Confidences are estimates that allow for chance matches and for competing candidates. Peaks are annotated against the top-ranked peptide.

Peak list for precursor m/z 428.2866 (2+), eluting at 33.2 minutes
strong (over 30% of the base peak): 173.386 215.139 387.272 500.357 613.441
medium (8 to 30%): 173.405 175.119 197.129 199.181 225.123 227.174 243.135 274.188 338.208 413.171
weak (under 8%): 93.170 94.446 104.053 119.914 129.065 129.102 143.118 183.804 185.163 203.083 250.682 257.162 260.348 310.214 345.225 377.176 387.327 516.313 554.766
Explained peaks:
387.272 → y3
500.357 → y4
613.441 → y5
215.139 → a2
243.135 → b2
274.188 → y2
199.181 → int. LL-CO
175.119 → y1
338.208 → b3-H2O
227.174 → int. LL
225.123 → b2-H2O
257.162 → y2-NH3
250.682 → y4(2+)
Shortlist:
- ELLIIVR (near certain, 99%)
Modified residues: none
Calculated monoisotopic mass: 854.5589 Da
Mass error: -0.3 ppm
Bond coverage: 5 of 6
Measured neutral mass: 854.559 Da

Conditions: Origin (species): Ferrimicrobium acidiphilum DSM 19497. Sample details: run type: fraction series; strain: DSM 19497; material: cells; fraction: basic reverse phase fraction 10. Digestion was done with trypsin. Which instrument and fragmentation? Orbitrap Fusion and HCD.